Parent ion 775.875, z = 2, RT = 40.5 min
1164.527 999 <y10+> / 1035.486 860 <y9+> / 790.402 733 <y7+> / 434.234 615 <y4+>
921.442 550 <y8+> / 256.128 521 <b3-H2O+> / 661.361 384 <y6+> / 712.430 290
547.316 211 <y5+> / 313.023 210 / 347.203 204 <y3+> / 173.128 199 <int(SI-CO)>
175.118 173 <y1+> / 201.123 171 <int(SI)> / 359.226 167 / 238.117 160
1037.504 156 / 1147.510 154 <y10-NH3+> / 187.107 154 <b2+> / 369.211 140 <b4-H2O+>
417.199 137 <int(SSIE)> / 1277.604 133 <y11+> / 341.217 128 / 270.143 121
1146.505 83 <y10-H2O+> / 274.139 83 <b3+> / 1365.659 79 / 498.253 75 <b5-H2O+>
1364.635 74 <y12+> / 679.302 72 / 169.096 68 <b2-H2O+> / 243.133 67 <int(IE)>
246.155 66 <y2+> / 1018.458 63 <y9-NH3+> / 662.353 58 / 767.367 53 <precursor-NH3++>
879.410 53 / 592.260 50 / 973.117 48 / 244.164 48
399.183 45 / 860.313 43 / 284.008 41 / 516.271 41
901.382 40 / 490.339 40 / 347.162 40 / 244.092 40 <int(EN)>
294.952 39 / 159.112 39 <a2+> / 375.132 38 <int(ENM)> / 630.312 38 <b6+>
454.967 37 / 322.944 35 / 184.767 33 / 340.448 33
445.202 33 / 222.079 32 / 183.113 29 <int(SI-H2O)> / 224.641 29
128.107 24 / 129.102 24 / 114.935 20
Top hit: VSSIENMENISTAR, very high, 99%
PTMs: none | Molecular formula: C62H107N19O25S | Theoretical neutral mass: 1549.7406 Da | Explained intensity: 76% | Bond coverage: 12 of 13 | From protein: RUN domain-containing protein 3A (RUNDC3A, Q59EK9) | Protein positions: 109-122 | Species: Homo sapiens | Precursor neutral mass: 1549.735 Da

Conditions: Source species: Homo sapiens. Dissociation method: HCD.